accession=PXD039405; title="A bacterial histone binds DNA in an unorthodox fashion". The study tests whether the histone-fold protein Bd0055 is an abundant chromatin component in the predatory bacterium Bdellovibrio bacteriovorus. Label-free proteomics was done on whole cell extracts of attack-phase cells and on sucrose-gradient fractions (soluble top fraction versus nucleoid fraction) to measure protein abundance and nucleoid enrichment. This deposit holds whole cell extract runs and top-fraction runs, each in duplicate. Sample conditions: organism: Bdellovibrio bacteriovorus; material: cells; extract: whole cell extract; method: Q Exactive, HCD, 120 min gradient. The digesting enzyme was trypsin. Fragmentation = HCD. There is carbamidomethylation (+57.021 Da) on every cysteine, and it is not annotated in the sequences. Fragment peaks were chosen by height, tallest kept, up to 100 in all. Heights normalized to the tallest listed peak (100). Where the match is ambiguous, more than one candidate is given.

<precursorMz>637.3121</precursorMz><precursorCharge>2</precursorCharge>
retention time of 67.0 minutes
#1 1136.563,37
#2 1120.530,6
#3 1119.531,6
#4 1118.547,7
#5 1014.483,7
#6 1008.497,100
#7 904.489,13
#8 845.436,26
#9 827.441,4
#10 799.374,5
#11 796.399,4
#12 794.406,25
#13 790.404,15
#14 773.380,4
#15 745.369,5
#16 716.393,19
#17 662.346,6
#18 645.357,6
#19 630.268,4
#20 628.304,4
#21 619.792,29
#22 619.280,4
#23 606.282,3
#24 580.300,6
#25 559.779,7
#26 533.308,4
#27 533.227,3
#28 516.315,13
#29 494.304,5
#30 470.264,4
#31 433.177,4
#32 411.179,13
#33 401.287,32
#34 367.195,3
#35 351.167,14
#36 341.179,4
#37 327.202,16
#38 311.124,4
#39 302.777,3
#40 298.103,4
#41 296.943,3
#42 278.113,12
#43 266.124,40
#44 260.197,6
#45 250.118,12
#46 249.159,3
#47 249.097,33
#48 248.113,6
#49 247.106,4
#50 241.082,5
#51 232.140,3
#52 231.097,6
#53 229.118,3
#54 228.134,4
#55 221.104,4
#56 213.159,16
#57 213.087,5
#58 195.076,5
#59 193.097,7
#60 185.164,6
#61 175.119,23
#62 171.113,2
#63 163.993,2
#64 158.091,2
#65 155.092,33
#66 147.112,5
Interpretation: HQYEAEDILR
Probability correct: 99%
Modified residues: none
Molecular formula: C55H84N16O19
Calculated monoisotopic mass: 1272.6099 Da
Precursor error: -0.2 ppm
Matched intensity: 53%
Cleavages seen: 8 of 9
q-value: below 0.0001
From protein: Peptidylprolyl isomerase (AZI86_07875, A0A150WRI0)
Protein positions: 12-21
Species: Bdellovibrio bacteriovorus
Neutral mass: 1272.610 Da
Residues whose order the peaks leave open: none
Ions assigned: 158.091: y1-NH3; 175.119: y1; 229.118: int. DI; 248.113: b2-H2O; 249.097: b2-NH3; 266.124: b2; 401.287: y3; 411.179: b3-H2O; 516.315: y4; 559.779: y9-H2O^2; 628.304: precursor-H2O^2; 645.357: y5; 716.393: y6; 845.436: y7; 1008.497: y8; 1118.547: y9-H2O; 1119.531: y9-NH3; 1120.530: y9-NH3 M+1; 1136.563: y9